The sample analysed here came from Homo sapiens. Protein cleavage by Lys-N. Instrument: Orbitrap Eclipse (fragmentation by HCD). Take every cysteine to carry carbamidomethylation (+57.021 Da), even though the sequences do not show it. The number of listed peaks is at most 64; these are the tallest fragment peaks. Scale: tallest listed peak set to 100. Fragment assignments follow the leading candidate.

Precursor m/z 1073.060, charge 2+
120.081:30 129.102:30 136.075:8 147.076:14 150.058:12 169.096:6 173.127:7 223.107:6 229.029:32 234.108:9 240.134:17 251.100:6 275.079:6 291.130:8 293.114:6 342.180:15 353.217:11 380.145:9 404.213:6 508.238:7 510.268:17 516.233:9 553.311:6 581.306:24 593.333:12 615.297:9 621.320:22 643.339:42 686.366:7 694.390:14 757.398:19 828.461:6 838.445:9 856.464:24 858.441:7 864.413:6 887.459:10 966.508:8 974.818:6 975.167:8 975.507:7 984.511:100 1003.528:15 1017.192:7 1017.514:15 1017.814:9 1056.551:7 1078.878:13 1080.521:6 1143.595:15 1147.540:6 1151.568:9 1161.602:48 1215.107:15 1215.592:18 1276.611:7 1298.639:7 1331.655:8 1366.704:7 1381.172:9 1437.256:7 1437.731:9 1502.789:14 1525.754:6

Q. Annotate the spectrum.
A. y1 +Q = 147.076, y2 +S = 234.108, y3 +G = 291.130, y4 +I = 404.213, y7 +PAA = 643.339, y9 +PF = 887.459, y10 +P = 984.511, b6 = 686.366, b7 +A = 757.398, b8 +V = 856.464, b9 +F = 1003.528, b11 +SA = 1161.602, b11 2+ = 581.306, b14 +PPF = 1502.789, y10-H2O = 966.508, b8-H2O = 838.445, b11-H2O = 1143.595, b12-NH3 2+ = 621.320, internal-AP = 169.096, internal-PAA = 240.134, internal-NC = 275.079, internal-PPF = 342.180, internal-PAAI = 353.217, internal-PPFPA = 510.268, immonium F = 120.081

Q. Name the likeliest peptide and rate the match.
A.
#1 KINCVAAVFSAPPFPAAIGSQ (very strong, 99%)

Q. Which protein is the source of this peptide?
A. PH and SEC7 domain-containing protein 3 (PSD3, Q9NYI0), residues 892 to 912.

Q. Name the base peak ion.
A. m/z 984.511 is identified as y10, representing the last 10 residues (PPFPAAIGSQ), charge 1+.

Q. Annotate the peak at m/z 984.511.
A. The annotation at m/z 984.511 is y10, which stands for the last 10 residues (PPFPAAIGSQ), charge 1+.

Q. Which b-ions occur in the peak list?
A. b6, b7, b8, b9, b11 and b14.